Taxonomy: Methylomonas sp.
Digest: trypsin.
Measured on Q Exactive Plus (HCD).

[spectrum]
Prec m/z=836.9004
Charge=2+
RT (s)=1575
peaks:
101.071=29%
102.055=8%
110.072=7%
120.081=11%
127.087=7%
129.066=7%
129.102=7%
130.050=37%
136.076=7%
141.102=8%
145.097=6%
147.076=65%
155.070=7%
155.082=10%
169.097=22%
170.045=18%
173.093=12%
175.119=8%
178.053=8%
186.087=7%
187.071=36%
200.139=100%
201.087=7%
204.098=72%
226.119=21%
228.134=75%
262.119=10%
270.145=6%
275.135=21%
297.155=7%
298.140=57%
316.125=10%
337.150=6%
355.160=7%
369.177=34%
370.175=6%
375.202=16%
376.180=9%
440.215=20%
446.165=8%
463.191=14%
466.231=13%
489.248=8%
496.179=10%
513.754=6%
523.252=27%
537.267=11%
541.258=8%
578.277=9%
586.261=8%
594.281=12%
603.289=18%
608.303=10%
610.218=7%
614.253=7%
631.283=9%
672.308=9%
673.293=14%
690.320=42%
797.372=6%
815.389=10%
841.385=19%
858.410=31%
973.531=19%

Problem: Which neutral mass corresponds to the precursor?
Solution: The value is 1671.786 Da, the product of (m/z − 1.00728) and 2.

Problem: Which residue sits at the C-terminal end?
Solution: Glutamine, i.e. Q.

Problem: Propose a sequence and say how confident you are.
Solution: (cam)-AVFNNSPAPAEAATAGQ
Match confidence: 0.85
Not ruled out: something else (0.15)

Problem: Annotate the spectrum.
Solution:
a2+ 200.139
b2+ 228.134
y2+ 204.098
y1+ 147.076
int(PAE) 298.140
b6+ 690.320
y1-NH3+ 130.050
y2-NH3+ 187.071
int(APAE) 369.177
b8+ 858.410
a1+ 101.071
int(PA) 169.097
y3+ 275.135
int(PAEAA) 440.215
b8-NH3+ 841.385
b5+ 603.289
b3+ 375.202
int(FNNS) 463.191
b6-NH3+ 673.293
int(PAPAE) 466.231
int(AT) 173.093
int(PAPAEA) 537.267
immonium F 120.081
int(FN) 262.119
int(AT-H2O) 155.082
y9+ 815.389
int(NNS) 316.125
y4+ 376.180
b6-H2O+ 672.308
b4+ 489.248
immonium E 102.055
int(PA-CO) 141.102
int(PAEAAT) 541.258
b5-NH3+ 586.261
b1+ 129.066
y2-H2O+ 186.087
int(AE) 201.087
y9-H2O+ 797.372
int(AT-CO) 145.097

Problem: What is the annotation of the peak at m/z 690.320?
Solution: m/z 690.320 is due to b6+, that is, the first 6 residues (AVFNNS), charge 1+.